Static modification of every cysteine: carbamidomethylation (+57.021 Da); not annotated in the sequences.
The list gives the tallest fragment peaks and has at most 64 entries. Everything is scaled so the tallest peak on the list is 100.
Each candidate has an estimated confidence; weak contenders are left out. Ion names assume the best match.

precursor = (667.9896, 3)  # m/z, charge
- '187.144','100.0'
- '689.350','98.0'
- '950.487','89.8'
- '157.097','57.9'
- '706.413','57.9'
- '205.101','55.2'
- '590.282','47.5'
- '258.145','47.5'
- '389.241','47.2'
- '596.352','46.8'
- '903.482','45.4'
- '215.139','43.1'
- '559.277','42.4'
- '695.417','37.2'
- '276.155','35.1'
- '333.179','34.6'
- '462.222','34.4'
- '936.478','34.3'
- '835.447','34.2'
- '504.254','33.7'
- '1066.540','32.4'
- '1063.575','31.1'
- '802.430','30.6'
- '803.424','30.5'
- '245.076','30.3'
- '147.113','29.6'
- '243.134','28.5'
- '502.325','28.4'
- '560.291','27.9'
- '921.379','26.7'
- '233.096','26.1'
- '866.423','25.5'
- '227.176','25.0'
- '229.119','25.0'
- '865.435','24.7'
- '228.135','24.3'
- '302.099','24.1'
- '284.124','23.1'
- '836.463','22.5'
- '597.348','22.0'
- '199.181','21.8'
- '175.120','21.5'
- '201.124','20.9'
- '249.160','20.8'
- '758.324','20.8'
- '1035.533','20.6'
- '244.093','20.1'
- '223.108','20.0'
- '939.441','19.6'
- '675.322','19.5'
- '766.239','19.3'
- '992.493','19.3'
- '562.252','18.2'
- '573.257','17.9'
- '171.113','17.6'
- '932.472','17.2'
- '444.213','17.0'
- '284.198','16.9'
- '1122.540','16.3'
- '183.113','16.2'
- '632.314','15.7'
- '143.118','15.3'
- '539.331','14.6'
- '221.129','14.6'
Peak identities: 147.11 -> y1 +K | 276.16 -> y2 +E | 389.24 -> y3 +L | 502.33 -> y4 +L | 706.41 -> y6 +GF | 835.45 -> y7 +E | 950.49 -> y8 +D | 1063.58 -> y9 +L | 171.11 -> b2 +LG | 228.14 -> b3 +G | 258.15 -> y2-H2O | 932.47 -> y8-H2O | 758.32 -> b8-H2O | 921.38 -> b9-H2O | 143.12 -> a2 | 302.10 -> DEG internal
Suggested sequence: LGGSMNESYLDEGFLLEK, firm, 99%
Modified residues: none; Calculated mass: 2000.9401 Da; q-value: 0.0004; Measured neutral mass: 2000.947 Da

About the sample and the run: Digested with trypsin. How were the ions fragmented? By HCD.